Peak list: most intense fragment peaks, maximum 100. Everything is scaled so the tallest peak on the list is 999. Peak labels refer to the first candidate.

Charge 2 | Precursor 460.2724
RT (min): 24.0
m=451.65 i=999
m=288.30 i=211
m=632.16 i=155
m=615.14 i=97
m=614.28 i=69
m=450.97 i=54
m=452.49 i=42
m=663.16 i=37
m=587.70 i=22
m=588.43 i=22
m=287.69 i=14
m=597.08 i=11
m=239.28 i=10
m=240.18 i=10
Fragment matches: 288.30 is y2; 663.16 is y5; 632.16 is b5; 614.28 is b5-H2O; 615.14 is b5-NH3
ID: QKFLDIR
Confidence: 0.90
Competing matches: none in contention
Elemental formula: C42H70N12O11
Precursor mass error: +1.7 ppm
Protein: Aldehyde-alcohol dehydrogenase (C8U37_1337, A0A2T5I843)
Residues: 580-586
Neutral mass: 918.530 Da
Order taken from the database: Q1-K2, F3-D5, I6-R7

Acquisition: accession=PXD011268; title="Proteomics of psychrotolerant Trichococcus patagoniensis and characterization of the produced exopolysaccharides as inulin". The sample material stems from Trichococcus patagoniensis. Sample conditions: strain: DSM 18806T; material: cells; treatment: growth at 30 °C; extract: French press lysate, in-gel tryptic digest; fraction: gel slice a. The protease used was trypsin. Instrument used: LTQ Orbitrap. Fragmentation used: CID. Fragment masses are of low resolution, good to about 0.5 m/z.